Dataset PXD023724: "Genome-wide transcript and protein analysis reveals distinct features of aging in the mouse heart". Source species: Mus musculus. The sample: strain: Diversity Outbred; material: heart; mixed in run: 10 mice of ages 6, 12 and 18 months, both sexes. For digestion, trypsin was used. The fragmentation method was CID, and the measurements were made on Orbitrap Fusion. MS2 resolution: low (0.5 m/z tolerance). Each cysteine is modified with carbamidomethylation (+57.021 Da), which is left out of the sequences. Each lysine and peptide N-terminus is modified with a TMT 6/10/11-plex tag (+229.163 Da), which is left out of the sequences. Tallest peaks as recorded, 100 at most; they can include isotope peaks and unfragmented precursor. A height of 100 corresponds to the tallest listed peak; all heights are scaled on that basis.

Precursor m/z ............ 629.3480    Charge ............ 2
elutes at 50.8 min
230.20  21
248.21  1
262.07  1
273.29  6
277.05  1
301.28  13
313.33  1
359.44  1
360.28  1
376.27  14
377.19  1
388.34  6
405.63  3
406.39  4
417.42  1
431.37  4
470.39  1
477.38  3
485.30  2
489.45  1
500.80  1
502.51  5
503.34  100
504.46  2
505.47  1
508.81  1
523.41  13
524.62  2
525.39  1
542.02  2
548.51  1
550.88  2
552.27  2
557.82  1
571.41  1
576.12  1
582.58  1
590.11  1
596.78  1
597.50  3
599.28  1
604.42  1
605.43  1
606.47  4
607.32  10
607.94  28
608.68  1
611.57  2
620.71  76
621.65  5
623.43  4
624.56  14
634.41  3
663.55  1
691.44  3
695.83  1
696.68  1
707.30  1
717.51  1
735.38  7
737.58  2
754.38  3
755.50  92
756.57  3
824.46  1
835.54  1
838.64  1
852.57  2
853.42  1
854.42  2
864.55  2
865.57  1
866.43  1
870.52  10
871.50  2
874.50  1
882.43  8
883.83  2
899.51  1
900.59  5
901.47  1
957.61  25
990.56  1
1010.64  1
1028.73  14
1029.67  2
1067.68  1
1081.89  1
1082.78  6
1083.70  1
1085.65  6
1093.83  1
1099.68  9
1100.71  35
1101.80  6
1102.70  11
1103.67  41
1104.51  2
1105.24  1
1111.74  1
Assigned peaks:
y1	376.27
y2	523.41
y3	624.56
y4	755.50
y5	870.52
y6	957.61
b1	301.28
b2	388.34
b3	503.34
b4	634.41
b5	735.38
b6	882.43
y4-H2O	737.58
b3-H2O	485.30
b6-H2O	864.55
a1	273.29
prec-H2O(2+)	620.71
y1 iso1	377.19
b3 iso1	504.46
y4 iso1	756.57
b6-H2O iso1	865.57
y5 iso1	871.50
Candidates:
1. ASDMTFK	confident, 99%
Formula: C50[13C]8H94N10[15N]2O16S | Calculated mass: 1256.6841 Da | Mass error: -2.1 ppm | Cleavages seen: 6 of 6 | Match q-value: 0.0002 | Protein: Myosin-6 (Myh6, Q02566) | Position in protein: 544-550 | Species: Mus musculus | Neutral mass: 1256.681 Da | Order not shown by the fragments: none